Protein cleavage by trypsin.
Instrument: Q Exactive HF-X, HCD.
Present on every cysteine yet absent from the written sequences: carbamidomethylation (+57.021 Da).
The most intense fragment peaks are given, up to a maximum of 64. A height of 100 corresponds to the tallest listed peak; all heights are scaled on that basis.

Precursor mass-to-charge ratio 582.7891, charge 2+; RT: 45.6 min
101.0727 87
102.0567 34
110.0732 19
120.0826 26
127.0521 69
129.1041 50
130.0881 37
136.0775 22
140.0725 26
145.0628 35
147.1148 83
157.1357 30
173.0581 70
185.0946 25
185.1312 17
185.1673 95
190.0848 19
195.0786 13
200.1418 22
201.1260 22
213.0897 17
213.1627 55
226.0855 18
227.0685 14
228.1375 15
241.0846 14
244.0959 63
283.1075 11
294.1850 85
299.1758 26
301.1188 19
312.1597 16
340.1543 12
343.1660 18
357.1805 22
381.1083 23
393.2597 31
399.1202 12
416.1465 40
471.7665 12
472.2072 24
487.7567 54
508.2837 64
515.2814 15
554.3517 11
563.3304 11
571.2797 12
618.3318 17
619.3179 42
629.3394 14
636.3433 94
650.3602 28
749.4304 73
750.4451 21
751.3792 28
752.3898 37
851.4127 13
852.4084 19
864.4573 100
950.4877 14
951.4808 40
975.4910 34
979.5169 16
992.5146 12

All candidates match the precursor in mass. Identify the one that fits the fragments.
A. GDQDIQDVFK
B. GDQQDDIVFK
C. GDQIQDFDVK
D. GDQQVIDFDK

A, that is, GDQDIQDVFK. Matched b and y ions by option: 10 for A, 6 for B, 7 for C and 5 for D.

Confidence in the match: very high, 99%
Peak assignments: 101.0727 [imm Q] | 120.0826 [imm F] | 129.1041 [y1-H2O+] | 130.0881 [y1-NH3+] | 145.0628 [a2+] | 147.1148 [y1+] | 173.0581 [b2+] | 244.0959 [internal-DQ] | 283.1075 [b3-H2O+] | 294.1850 [y2+] | 301.1188 [b3+] | 343.1660 [internal-QDV] | 357.1805 [internal-QDI] | 399.1202 [b4-NH3+] | 416.1465 [b4+] | 472.2072 [internal-DQDI] | 487.7567 [y8-H2O++] | 508.2837 [y4+] | 618.3318 [y5-H2O+] | 619.3179 [y5-NH3+] | 636.3433 [y5+] | 749.4304 [y6+] | 864.4573 [y7+] | 975.4910 [y8-NH3+] | 992.5146 [y8+]